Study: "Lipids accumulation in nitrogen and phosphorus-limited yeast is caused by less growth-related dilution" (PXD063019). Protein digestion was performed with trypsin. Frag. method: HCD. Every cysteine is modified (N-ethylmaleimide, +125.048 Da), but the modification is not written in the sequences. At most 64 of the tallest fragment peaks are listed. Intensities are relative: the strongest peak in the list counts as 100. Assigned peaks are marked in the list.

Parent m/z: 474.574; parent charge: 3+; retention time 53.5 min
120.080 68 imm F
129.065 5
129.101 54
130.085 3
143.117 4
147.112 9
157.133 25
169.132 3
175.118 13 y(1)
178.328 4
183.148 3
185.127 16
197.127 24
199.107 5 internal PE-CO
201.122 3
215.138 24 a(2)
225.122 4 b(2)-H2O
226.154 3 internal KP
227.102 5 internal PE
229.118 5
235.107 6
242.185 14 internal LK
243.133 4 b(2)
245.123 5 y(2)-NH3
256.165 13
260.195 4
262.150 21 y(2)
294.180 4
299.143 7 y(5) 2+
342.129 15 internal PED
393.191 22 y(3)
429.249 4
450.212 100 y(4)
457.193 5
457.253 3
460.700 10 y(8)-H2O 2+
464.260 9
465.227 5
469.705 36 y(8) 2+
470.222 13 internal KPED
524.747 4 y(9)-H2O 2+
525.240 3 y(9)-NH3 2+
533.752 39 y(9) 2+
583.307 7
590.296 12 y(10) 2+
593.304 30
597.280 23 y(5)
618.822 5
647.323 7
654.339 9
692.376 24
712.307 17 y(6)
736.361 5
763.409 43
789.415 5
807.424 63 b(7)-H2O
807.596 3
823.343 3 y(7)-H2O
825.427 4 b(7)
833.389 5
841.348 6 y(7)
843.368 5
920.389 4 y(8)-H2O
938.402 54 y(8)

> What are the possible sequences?
EILKPEDFGMSR, 0.99

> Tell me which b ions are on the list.
b2 and b7.

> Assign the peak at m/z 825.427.
Ion b(7) is the peak at m/z 825.427: the first 7 residues (EILKPED), charge 1+.